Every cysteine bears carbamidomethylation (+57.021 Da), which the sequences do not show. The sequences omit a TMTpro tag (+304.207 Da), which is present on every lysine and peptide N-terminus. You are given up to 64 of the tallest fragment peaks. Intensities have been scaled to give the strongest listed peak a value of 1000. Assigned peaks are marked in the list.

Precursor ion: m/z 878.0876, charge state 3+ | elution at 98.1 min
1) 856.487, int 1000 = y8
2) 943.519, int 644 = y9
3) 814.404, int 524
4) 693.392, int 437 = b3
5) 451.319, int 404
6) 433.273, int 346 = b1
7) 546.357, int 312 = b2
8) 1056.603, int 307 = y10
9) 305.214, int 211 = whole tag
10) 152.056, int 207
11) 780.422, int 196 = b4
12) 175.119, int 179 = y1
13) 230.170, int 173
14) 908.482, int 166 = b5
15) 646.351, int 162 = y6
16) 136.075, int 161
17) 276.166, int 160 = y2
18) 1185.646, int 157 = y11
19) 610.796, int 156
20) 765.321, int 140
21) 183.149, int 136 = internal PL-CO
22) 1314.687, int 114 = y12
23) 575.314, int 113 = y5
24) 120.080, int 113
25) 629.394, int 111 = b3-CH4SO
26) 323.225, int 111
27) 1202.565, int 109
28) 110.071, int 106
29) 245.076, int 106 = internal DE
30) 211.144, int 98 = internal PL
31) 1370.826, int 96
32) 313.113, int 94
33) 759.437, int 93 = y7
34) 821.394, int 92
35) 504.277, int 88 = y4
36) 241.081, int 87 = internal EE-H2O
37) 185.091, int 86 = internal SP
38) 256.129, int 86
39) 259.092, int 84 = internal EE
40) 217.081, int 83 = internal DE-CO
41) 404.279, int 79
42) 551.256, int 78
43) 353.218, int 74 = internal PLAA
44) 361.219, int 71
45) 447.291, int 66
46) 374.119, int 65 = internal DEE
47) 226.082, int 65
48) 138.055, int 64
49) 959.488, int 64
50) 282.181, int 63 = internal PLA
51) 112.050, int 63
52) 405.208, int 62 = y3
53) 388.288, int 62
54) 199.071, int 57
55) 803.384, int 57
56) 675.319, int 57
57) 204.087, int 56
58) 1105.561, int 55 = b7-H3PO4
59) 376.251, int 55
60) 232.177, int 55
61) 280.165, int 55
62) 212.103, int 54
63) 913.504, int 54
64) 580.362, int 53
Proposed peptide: QLM[+15.9949]SQS[+79.9663]QDEELSPLAAVETR, firm
Modified residues: oxidation on M3 and phosphorylation on S6
Monoisotopic mass: 2631.2424 Da
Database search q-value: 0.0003
Precursor neutral mass: 2631.241 Da
Residues whose order the peaks leave open: S6-D8

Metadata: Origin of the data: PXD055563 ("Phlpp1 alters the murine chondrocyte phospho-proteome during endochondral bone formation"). Organism: Mus musculus. The sample: material: chondrocytes; extract: phosphopeptide enriched (Fe-NTA); fraction: 02. Peptides were produced with trypsin as the protease. Acquired on Orbitrap Fusion Lumos.